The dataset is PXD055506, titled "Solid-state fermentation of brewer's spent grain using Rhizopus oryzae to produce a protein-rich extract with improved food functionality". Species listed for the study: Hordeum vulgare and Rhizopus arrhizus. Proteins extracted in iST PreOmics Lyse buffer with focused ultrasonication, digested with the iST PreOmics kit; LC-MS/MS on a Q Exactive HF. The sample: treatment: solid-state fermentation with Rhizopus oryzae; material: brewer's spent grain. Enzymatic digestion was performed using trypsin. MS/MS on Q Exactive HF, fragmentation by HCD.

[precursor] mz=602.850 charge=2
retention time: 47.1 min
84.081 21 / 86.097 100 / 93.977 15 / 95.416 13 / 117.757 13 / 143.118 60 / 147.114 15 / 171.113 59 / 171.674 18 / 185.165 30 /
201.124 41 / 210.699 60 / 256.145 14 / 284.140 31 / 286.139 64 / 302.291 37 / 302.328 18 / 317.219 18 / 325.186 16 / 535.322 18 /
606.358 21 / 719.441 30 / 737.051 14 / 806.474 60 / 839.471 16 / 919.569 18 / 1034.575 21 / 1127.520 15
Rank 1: VADISLAAFGLK
Assignment confidence: 99%
Chemical formula: C56H93N13O16
Calculated mass: 1203.6863 Da
Matched intensity: 64%
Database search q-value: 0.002
Measured neutral mass: 1203.685 Da
Order not shown by the fragments: V1-A2, A8-F9, G10-L11
Ion assignments:
  147.114 y1
  317.219 y3
  535.322 y5
  606.358 y6
  719.441 y7
  806.474 y8
  919.569 y9
  1034.575 y10
  171.113 b2
  286.139 b3
  143.118 a2
  201.124 int(IS)
  84.081 imm K-NH3
  86.097 imm L/I